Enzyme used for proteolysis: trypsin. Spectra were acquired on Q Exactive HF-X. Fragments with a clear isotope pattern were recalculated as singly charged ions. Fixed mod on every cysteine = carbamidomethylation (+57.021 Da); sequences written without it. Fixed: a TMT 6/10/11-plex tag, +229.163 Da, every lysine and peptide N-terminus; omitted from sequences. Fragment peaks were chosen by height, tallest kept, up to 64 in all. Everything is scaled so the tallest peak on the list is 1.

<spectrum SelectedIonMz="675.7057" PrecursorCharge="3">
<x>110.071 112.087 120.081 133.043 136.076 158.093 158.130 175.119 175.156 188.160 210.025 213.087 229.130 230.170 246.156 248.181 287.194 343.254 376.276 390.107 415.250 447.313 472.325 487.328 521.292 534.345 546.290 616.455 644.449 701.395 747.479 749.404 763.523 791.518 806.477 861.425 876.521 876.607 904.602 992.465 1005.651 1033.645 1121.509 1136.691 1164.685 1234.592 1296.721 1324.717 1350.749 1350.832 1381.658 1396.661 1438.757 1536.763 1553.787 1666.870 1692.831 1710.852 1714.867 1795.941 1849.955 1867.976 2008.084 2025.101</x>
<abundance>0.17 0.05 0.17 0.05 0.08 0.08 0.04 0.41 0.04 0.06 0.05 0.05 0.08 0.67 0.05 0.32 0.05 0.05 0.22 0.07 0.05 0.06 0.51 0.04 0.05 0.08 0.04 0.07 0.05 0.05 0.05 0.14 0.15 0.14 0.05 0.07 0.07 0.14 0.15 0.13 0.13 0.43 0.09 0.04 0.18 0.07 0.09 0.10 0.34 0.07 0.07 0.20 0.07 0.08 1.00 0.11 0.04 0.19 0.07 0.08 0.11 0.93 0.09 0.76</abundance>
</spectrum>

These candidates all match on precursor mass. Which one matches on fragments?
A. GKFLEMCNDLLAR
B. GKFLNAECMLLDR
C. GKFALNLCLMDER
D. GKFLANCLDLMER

A, peptide GKFLEMCNDLLAR.

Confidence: secure, 99%
Peaks accounted for: 112.087: imm(R-NH3); 120.081: imm(F); 133.043: imm(C(cam)); 158.093: y1-NH3; 175.119: y1; 229.130: y2-NH3; 230.170: cleaved tag; 246.156: y2; 287.194: b1; 390.107: internal CND; 472.325: y4; 616.455: a2; 644.449: b2; 701.395: y6; 763.523: a3; 791.518: b3; 861.425: y7; 876.607: a4; 904.602: b4; 992.465: y8; 1005.651: a5; 1033.645: b5; 1121.509: y9; 1136.691: a6; 1164.685: b6; 1234.592: y10; 1296.721: a7; 1324.717: b7; 1381.658: y11; 1438.757: b8; 1536.763: b9-NH3; 1553.787: b9; 1666.870: b10; 2025.101: precursor